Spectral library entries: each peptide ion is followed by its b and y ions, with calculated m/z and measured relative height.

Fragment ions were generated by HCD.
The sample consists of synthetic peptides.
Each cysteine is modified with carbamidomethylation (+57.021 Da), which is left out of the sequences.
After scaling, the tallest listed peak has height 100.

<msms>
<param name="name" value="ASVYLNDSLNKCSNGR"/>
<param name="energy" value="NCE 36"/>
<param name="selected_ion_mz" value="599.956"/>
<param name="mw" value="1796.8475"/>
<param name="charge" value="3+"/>
<mz_values>159.076 175.119 232.140 258.145 346.183 418.196 421.208 433.215 518.254 575.767 593.246 632.789 689.331 721.341 770.862 812.375 820.396 835.384 948.468 1035.500 1150.527 1264.570</mz_values>
<intensity_values>31.84 18.46 7.37 7.16 7.43 5.66 5.58 42.21 46.22 31.74 100.00 96.39 98.19 59.72 79.30 4.23 13.78 85.50 35.67 52.98 27.78 44.02</intensity_values>
<ion>"b2" "y1" "y2" "b3" "y3" "y7^2" "b4" "y4" "y9^2" "y10^2" "y5" "y11^2" "y12^2" "y6" "y13^2" "b15^2" "y14^2" "y7" "y8" "y9" "y10" "y11"</ion>
</msms>

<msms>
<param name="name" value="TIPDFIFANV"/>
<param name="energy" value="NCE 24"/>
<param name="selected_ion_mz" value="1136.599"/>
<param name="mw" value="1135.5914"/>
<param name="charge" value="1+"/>
<mz_values>232.129 303.166 450.235 563.319 574.287 687.371 710.387 834.440 905.477 922.467 1019.520</mz_values>
<intensity_values>1.08 0.68 6.45 6.23 8.98 23.11 2.82 9.55 20.19 100.00 9.34</intensity_values>
<ion>"y2" "y3" "y4" "y5" "b5" "b6" "y6" "b7" "b8" "y8" "b9"</ion>
</msms>

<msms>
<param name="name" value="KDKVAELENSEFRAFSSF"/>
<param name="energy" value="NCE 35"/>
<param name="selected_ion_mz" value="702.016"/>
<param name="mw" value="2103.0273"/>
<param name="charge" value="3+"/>
<mz_values>166.086 244.129 253.118 372.224 471.293 542.330 671.372 714.357 784.456 861.425 988.473 990.468 1077.500 1191.543</mz_values>
<intensity_values>100.00 14.70 36.97 14.40 9.01 7.23 14.55 7.13 12.01 20.53 16.91 18.14 18.44 16.88</intensity_values>
<ion>"y1" "b2" "y2" "b3" "b4" "b5" "b6" "y6" "b7" "y7" "y17^2" "y8" "y9" "y10"</ion>
</msms>

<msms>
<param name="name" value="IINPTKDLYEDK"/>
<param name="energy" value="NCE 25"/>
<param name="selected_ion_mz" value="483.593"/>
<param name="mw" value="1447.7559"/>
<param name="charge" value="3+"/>
<mz_values>147.113 227.175 262.140 277.626 341.218 391.182 391.724 448.266 455.729 506.253 539.319 554.246 554.780 611.801 667.330 668.343 782.357 782.441 895.525 910.452 1011.499 1108.552</mz_values>
<intensity_values>2.78 16.53 6.90 0.45 3.84 2.21 0.17 0.17 0.80 3.87 0.19 5.29 48.88 100.00 3.27 33.01 7.19 1.09 0.40 4.38 3.14 4.67</intensity_values>
<ion>"y1" "b2" "y2" "y4^2" "b3" "y3" "b7^2" "b8^2" "y7^2" "y8^2" "b5" "y4" "y9^2" "y10^2" "y5" "y11^2" "y6" "b7" "b8" "y7" "y8" "y9"</ion>
</msms>

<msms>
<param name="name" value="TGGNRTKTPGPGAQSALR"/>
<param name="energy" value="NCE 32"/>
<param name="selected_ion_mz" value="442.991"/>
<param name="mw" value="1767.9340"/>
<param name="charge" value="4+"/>
<mz_values>159.076 175.119 180.124 216.098 223.640 287.669 288.203 323.188 324.174 356.525 358.196 359.240 375.532 399.211 400.225 408.720 428.735 446.272 457.246 477.262 485.757 527.786 532.281 534.283 537.629 556.636 562.794 574.331 587.290 598.313 645.368 662.342 702.389 705.858 715.385 799.442 816.432 856.464 953.516 970.506</mz_values>
<intensity_values>9.22 22.84 1.26 1.65 2.81 2.25 19.36 0.76 1.17 1.78 2.48 25.71 5.38 4.77 6.37 6.40 1.56 100.00 1.87 11.51 18.14 4.85 4.71 3.59 4.18 8.44 19.52 25.81 2.68 25.12 4.67 5.49 8.36 0.98 5.76 2.05 4.71 2.18 1.17 1.59</intensity_values>
<ion>"b2" "y1" "y3^2" "b3" "y4^2" "y5^2" "y2" "y6^2" "b10^3" "b11^3" "b7^2" "y3" "b12^3" "b13^3" "y8^2" "b8^2" "y9^2" "y4" "b9^2" "y10^2" "b10^2" "y11^2" "b17^3" "b11^2" "y16^3" "y17^3" "b12^2" "y5" "b6" "b13^2" "y6" "b14^2" "y7" "b15^2" "b7" "y8" "b8" "y9" "y10" "b10"</ion>
</msms>

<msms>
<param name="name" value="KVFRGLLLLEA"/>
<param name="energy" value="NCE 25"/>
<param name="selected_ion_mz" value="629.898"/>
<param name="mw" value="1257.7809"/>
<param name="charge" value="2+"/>
<mz_values>219.098 228.171 332.182 351.227 375.239 407.769 445.266 464.311 520.853 531.340 558.350 585.374 588.362 701.446 728.455 814.530 884.556 927.614 1031.625 1040.698 1130.693 1169.740</mz_values>
<intensity_values>12.92 2.03 13.64 0.32 0.31 4.29 3.46 31.42 69.68 1.88 1.48 100.00 0.44 3.04 0.18 7.73 0.44 17.72 3.63 16.86 2.56 0.37</intensity_values>
<ion>"y2" "b2" "y3" "b6^2" "b3" "b7^2" "y4" "b8^2" "b9^2" "b4" "y5" "b10^2" "b5" "b6" "y7" "b7" "y8" "b8" "y9" "b9" "y10" "b10"</ion>
</msms>

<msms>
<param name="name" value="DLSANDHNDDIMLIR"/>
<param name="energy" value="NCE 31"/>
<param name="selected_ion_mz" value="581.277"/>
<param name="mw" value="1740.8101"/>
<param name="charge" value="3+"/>
<mz_values>175.119 229.118 288.203 316.150 401.287 532.328 563.787 621.301 645.412 678.322 713.841 757.357 760.439 875.466 982.386 989.508 1097.413 1126.567</mz_values>
<intensity_values>9.86 14.97 3.09 2.55 7.67 15.82 16.15 6.29 8.35 14.36 17.04 100.00 3.60 5.93 1.05 13.40 3.10 5.04</intensity_values>
<ion>"y1" "b2" "y2" "b3" "y3" "y4" "y9^2" "y10^2" "y5" "y11^2" "y12^2" "y13^2" "y6" "y7" "b9" "y8" "b10" "y9"</ion>
</msms>